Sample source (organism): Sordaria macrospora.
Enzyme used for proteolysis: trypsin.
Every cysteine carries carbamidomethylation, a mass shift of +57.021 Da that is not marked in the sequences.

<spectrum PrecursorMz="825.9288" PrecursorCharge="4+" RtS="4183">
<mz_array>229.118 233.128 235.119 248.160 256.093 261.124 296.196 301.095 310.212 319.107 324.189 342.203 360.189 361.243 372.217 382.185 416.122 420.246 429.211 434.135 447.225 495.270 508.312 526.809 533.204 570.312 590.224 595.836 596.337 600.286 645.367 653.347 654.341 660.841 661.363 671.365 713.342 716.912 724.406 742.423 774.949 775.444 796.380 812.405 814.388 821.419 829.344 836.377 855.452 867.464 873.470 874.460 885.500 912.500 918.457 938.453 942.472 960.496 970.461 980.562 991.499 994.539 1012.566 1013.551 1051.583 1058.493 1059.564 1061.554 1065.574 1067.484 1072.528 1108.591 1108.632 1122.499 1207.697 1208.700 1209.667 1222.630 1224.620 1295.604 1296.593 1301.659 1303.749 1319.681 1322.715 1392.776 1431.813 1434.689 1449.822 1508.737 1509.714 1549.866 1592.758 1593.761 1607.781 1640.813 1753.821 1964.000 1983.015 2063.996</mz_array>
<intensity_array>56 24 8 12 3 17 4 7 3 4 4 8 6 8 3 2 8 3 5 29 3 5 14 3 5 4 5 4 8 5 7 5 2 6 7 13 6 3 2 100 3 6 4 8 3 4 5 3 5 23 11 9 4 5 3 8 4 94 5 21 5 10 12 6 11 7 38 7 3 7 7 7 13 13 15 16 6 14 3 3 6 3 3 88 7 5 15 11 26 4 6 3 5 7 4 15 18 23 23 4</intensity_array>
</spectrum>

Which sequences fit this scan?
#1 EVLPVVHHTPVLAGVCGTDPYVSMPHFLTK 99%

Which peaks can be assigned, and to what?
248.160,y2
361.243,y3
508.312,y4
645.367,y5
742.423,y6
873.470,y7
960.496,y8
1059.564,y9
1222.630,y10
1319.681,y11
1592.758,y14
229.118,b2
342.203,b3
1012.566,b9
1449.822,b14
774.949,b15 2+
570.312,b16 3+
991.499,b19 2+
724.406,y6-H2O
855.452,y7-H2O
1301.659,y11-H2O
324.189,b3-H2O
994.539,b9-H2O
595.836,b11-H2O 2+
1303.749,b12-H2O
1431.813,b14-H2O
874.460,b17-H2O 2+
1964.000,b19-H2O
821.419,p-H2O 4+
233.128,int PY-CO
235.119,int PH
261.124,int PY
296.196,int PVV
301.095,int CGT-H2O
310.212,int VLP
319.107,int CGT
360.189,int PYV
382.185,int PHF
434.135,int CGTD
447.225,int PYVS
495.270,int PHFL
671.365,int PVVHHT
1593.761,y14 isotope

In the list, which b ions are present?
b2, b3, b9, b14, b15, b16 and b19.

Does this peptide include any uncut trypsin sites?
No site was missed.

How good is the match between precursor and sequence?
+0.8 ppm, based on a calculated m/z of 825.9282.

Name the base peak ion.
Ion: y6. m/z: 742.423. Corresponds to the last 6 residues (PHFLTK), charge 1+.